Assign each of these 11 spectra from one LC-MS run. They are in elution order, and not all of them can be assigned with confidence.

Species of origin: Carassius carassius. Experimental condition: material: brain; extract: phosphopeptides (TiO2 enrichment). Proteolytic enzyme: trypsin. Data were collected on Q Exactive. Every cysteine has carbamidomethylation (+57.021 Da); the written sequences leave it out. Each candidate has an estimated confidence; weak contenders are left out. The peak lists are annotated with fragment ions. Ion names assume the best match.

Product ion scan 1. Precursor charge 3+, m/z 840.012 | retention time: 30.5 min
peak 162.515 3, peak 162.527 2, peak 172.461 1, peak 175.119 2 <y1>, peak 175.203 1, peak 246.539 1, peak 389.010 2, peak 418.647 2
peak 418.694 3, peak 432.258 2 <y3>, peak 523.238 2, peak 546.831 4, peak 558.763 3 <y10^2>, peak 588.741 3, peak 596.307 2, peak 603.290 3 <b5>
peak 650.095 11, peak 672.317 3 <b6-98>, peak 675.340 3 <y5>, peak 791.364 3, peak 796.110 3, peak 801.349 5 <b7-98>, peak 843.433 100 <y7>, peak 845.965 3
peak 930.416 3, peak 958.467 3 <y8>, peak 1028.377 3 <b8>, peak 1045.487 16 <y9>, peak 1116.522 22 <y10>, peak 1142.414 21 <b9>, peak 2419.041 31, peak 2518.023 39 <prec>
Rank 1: MLRSDS[Phospho]EENMEASDPAQDEKR, 95%

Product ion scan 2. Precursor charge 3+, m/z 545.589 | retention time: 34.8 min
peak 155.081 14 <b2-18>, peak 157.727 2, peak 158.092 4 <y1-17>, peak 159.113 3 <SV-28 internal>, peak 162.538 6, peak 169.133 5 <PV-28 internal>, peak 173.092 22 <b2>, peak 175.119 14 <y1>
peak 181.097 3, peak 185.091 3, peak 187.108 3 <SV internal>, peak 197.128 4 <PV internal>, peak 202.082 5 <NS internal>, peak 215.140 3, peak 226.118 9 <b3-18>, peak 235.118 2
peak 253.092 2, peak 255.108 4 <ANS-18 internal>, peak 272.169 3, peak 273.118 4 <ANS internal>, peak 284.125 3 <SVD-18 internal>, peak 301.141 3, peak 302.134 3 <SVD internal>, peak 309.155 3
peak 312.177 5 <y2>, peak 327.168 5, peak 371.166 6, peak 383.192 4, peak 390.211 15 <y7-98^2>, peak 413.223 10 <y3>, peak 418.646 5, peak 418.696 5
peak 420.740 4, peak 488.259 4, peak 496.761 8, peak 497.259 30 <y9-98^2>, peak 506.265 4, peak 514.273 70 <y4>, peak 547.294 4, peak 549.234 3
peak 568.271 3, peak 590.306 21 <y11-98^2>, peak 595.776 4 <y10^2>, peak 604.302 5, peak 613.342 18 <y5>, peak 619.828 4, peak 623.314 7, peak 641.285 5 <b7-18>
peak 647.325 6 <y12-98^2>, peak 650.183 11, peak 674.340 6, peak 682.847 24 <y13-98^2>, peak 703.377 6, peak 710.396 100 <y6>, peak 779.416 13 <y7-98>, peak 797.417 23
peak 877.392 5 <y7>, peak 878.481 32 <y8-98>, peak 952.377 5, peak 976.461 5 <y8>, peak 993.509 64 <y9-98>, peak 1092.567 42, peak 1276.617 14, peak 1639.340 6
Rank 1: ATANSVDVS[Phospho]PVTTHR, 99%

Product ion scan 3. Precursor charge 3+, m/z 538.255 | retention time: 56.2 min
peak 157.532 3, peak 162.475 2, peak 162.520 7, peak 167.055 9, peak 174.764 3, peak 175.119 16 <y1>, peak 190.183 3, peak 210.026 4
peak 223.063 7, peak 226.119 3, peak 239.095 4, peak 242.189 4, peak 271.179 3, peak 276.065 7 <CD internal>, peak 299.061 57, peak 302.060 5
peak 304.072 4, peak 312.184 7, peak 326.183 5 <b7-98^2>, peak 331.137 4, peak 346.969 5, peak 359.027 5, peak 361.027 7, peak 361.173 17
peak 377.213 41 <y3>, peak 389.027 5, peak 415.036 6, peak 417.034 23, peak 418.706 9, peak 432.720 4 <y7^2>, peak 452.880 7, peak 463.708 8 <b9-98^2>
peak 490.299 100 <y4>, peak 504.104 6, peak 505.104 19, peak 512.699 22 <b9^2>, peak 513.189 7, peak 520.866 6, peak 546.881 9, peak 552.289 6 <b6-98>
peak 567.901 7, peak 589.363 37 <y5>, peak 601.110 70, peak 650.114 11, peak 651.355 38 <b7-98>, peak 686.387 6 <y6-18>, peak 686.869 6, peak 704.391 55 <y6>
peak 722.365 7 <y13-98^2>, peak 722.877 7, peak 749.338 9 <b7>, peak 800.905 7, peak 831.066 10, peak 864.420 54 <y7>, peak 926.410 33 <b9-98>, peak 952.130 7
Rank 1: AGS[Phospho]RPTVCDVITTR, 70% or AGSRPT[Phospho]VCDVITTR, 25%
Positional isomers that this scan does not fully resolve.

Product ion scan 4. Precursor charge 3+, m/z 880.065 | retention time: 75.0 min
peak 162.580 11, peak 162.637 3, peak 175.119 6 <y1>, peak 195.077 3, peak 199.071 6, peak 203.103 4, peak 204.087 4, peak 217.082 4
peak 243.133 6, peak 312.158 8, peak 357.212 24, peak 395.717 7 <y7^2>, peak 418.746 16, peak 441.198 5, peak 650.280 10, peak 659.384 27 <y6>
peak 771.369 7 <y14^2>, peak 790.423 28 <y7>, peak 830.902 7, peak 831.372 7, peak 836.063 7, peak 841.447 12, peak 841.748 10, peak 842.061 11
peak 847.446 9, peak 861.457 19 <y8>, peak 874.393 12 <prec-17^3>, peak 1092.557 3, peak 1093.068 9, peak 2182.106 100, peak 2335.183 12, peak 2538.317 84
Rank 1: ET[Phospho]GNGTLSRTSLDDSYAMGEGLKR, 15% or ETGNGTLS[Phospho]RTSLDDSYAMGEGLKR, 15% or ETGNGT[Phospho]LSRTSLDDSYAMGEGLKR, 10% or ETGNGTLSRT[Phospho]SLDDSYAMGEGLKR, 5%
Positional isomers that this scan does not fully resolve.

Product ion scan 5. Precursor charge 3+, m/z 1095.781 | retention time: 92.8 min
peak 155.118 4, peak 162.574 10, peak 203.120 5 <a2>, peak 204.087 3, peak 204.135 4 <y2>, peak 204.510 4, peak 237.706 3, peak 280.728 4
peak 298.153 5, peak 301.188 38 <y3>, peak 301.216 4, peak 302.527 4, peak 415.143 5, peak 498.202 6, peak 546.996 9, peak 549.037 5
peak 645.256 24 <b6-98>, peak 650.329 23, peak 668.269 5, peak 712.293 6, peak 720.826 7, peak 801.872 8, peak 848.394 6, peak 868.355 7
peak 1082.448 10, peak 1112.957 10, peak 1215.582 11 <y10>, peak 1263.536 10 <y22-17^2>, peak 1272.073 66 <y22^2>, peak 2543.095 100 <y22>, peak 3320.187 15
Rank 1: VMS[Phospho]TDEPPWTEEGEESADHHYYNSIPGK, 40% or VMST[Phospho]DEPPWTEEGEESADHHYYNSIPGK, 20%
Positional isomers that this scan does not fully resolve.

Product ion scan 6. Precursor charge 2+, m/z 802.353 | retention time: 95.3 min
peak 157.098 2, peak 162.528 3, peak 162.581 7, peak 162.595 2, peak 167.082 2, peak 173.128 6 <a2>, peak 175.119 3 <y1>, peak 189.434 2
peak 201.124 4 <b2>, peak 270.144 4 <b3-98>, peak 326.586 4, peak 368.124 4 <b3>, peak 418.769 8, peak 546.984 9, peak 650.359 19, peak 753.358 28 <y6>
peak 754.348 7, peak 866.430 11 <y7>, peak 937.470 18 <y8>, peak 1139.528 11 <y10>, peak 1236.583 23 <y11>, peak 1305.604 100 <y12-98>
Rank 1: TVS[Phospho]PSDALESNFTR, 99%

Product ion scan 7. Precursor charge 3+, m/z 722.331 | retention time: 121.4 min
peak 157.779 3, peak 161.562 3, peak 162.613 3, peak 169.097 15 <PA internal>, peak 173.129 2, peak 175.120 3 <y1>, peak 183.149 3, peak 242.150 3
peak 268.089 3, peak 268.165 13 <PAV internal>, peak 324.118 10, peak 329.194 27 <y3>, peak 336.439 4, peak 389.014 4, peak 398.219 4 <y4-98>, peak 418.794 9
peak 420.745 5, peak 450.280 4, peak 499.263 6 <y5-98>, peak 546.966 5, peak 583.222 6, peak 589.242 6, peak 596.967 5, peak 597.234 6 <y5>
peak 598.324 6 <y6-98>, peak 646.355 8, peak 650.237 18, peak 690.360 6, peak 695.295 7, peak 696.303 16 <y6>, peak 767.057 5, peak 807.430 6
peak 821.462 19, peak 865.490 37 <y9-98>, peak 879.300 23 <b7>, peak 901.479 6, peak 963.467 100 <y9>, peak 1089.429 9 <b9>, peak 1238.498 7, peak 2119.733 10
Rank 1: DQCAQM[Oxidation]EPLLPAVVTS[Phospho]PGR, 85%

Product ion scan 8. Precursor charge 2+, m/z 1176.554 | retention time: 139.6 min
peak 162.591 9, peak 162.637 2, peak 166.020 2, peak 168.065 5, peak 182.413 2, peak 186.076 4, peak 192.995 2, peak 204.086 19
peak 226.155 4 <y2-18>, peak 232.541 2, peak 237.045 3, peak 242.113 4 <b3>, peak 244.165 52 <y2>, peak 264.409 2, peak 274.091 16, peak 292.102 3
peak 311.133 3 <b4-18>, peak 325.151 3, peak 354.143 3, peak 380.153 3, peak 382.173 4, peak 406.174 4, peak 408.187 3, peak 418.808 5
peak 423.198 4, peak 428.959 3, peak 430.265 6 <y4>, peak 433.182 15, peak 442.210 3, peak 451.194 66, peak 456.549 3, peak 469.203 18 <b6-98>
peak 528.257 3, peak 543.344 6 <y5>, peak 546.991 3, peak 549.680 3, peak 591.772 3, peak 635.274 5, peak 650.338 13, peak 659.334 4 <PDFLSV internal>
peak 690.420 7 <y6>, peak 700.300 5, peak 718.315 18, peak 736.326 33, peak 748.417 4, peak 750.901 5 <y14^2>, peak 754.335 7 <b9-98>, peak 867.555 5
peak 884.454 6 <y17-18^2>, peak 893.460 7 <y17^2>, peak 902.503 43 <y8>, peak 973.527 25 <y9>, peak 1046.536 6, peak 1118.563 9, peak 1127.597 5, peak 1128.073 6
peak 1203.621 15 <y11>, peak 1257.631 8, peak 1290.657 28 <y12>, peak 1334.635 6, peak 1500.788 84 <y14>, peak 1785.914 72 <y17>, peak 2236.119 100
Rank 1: SGPSS[Phospho]APSTPLSTEAPDFLSVPK, 45% or SGPS[Phospho]SAPSTPLSTEAPDFLSVPK, 40% or S[Phospho]GPSSAPSTPLSTEAPDFLSVPK, 15%
Positional isomers that this scan does not fully resolve.

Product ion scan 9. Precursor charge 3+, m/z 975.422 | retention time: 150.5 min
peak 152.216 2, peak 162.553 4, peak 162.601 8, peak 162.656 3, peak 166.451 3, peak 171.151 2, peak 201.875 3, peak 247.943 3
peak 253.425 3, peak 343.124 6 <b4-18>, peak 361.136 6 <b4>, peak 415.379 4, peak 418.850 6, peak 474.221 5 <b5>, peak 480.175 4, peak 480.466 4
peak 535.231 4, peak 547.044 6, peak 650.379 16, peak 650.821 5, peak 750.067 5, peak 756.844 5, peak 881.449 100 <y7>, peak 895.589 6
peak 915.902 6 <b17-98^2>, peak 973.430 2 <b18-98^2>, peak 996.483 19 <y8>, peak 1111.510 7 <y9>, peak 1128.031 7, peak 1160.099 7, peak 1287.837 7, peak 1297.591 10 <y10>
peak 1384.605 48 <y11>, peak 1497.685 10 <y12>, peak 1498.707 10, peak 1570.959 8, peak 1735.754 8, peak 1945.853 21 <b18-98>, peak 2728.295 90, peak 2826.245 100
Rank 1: SASDIKS[Phospho]LGS[Phospho]PSHLSWDDPFYDIAR, 45% or SASDIKSLGS[Phospho]PS[Phospho]HLSWDDPFYDIAR, 25% or SASDIKS[Phospho]LGSPS[Phospho]HLSWDDPFYDIAR, 20%
Positional isomers that this scan does not fully resolve.

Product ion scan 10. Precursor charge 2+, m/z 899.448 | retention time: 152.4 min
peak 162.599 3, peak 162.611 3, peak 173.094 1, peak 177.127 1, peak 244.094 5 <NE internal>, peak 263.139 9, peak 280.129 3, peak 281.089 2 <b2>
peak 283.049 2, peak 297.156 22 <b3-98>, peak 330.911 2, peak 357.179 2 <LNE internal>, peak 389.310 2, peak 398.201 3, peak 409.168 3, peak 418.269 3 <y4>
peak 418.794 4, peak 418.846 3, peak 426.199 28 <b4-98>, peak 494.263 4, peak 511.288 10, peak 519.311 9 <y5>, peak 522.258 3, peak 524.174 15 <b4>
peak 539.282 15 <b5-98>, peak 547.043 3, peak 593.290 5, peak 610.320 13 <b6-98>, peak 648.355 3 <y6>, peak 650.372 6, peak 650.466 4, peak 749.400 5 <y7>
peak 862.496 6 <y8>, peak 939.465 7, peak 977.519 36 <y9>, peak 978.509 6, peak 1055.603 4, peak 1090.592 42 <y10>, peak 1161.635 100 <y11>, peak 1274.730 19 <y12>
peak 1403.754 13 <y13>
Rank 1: S[Phospho]LNEIAIDLTETGTLK, 99%

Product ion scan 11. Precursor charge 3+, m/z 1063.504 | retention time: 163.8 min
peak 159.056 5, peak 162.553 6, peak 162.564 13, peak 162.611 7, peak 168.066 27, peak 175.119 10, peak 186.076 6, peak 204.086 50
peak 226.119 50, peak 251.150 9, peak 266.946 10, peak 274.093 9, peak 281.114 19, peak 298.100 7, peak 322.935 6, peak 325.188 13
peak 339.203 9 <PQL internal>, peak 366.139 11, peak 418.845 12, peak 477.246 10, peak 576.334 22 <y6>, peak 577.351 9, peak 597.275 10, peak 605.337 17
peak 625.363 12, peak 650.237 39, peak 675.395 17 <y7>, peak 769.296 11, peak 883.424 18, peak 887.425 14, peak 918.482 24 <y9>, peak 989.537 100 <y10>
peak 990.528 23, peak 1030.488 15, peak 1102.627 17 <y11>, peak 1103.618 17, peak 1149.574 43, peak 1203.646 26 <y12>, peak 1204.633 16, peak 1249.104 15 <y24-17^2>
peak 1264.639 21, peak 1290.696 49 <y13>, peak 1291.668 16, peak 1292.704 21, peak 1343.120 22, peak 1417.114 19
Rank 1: LSNVSSSGSINMTDS[Phospho]PQLSTLADQVSASLAK, 20% or LSNVS[Phospho]SSGSINMTDSPQLSTLADQVSASLAK, 10% or LSNVSS[Phospho]SGSINMTDSPQLSTLADQVSASLAK, 10% or LS[Phospho]NVSSSGSINMTDSPQLSTLADQVSASLAK, 5%
Positional isomers that this scan does not fully resolve.